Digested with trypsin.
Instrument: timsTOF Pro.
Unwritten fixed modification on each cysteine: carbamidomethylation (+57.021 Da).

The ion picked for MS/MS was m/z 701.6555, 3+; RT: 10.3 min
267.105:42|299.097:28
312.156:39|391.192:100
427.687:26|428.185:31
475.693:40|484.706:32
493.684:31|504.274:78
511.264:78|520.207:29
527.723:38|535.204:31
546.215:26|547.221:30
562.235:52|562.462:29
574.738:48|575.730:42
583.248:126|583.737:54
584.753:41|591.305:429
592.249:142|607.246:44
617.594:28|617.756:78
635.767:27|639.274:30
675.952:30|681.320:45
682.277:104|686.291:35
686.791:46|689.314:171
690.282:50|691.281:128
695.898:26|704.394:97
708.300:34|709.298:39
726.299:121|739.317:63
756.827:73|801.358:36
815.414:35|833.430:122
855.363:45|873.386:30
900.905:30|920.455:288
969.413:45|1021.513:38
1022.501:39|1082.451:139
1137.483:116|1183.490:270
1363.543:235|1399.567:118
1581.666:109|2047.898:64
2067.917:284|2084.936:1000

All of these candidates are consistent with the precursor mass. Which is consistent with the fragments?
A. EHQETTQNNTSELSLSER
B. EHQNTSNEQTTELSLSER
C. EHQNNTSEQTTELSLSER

Which one? A, EHQETTQNNTSELSLSER. Matched b and y ions per candidate: 18 for A, 9 for B and 9 for C.

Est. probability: 0.99
Assignments: 591.305 = y5, 920.455 = y8, 1183.490 = b10, 592.249 = b10^2, 1082.451 = b9, 691.281 = b12-H2O^2, 583.248 = b10-H2O^2, 833.430 = y7, 726.299 = b6, 1399.567 = b12, 1581.666 = b14-H2O, 391.192 = y3, 704.394 = y6, 511.264 = y9^2, 504.274 = y4, 756.827 = b13^2, 583.737 = b10-NH3^2, 607.246 = b5-H2O, 267.105 = b2, 475.693 = b8-H2O^2, 1021.513 = y9, 815.414 = y7-H2O, 708.300 = b6-H2O, 484.706 = b8^2, 635.767 = b11^2, 427.687 = b7^2